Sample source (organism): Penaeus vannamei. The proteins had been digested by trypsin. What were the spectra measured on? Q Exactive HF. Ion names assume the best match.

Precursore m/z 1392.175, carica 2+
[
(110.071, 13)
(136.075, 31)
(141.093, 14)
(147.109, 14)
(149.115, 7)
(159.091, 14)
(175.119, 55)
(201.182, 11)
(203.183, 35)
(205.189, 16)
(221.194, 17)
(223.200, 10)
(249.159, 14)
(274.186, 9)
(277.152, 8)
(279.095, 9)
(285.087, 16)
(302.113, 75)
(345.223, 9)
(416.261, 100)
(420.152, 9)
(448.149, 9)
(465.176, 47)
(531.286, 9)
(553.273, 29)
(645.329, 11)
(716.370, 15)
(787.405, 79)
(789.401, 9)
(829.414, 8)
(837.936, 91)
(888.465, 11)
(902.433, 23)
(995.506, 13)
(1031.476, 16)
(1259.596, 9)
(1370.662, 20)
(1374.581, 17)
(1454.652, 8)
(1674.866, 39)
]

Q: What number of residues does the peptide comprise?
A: The peptide is 22 residues long.

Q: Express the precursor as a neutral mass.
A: It comes to 2782.335 Da, via (m/z − 1.00728) × 2.

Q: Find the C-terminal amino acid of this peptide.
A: That is arginine (R).

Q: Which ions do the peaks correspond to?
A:
m/z 175.119: y1 +R
m/z 274.186: y2 +V
m/z 345.223: y3 +A
m/z 416.261: y4 +A
m/z 531.286: y5 +D
m/z 645.329: y6 +N
m/z 716.370: y7 +A
m/z 787.405: y8 +A
m/z 902.433: y9 +D
m/z 1031.476: y10 +E
m/z 789.401: y12++ +NK[iTRAQ8plex]
m/z 1674.866: y13 +P
m/z 837.936: y13++
m/z 995.506: y16++ +VTD
m/z 302.113: b2 +WD
m/z 465.176: b3 +Y
m/z 829.414: y13-NH3++
m/z 249.159: int. YI-CO
m/z 277.152: int. YI
m/z 279.095: int. DY
m/z 888.465: int. PNK[iTRAQ8plex]ED
m/z 136.075: imm. Y
m/z 159.091: imm. W

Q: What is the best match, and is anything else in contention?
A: {"WDYITDVTDPNK[iTRAQ8plex]EDAANDAAVR": "near certain, 99%"}